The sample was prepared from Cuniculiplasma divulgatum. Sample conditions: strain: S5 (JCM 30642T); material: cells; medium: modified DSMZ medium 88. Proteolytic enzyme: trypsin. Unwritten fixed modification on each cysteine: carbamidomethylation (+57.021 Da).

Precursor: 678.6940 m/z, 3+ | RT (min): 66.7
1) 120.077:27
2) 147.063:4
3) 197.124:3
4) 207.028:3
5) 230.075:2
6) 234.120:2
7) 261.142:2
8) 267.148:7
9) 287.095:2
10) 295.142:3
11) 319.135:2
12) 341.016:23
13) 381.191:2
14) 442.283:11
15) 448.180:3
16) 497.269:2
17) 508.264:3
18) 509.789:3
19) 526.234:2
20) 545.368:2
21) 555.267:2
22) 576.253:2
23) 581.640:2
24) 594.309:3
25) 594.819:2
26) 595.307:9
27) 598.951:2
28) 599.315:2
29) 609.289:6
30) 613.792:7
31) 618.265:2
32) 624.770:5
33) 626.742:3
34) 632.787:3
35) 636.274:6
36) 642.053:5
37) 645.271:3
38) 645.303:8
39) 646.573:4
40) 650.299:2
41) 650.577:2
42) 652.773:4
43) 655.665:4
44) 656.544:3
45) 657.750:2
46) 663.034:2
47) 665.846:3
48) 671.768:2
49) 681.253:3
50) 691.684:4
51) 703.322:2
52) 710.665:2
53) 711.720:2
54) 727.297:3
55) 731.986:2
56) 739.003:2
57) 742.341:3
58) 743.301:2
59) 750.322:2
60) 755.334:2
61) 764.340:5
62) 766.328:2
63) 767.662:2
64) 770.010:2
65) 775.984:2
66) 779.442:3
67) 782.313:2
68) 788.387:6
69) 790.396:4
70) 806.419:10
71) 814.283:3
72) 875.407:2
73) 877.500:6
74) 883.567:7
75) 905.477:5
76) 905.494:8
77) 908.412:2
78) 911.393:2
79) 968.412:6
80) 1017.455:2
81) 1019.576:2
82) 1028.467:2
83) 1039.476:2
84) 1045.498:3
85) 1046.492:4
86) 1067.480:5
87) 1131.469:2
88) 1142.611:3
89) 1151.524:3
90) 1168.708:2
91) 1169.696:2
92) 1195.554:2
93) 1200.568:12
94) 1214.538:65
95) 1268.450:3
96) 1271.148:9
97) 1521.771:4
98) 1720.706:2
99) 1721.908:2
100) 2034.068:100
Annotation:
y5+ 545.368
y8+ +PQI 883.567
y8++ 442.283
y11+ +GVE 1168.708
b2+ +FF 295.142
b10+ 1151.524
b10++ 576.253
y16-H2O+ 1721.908
a2+ 267.148
prec+ 2034.068
Leading candidate: FFASEHFGVEPQIITLAK
Reliability: 0.60
Precursor neutral mass: 2033.060 Da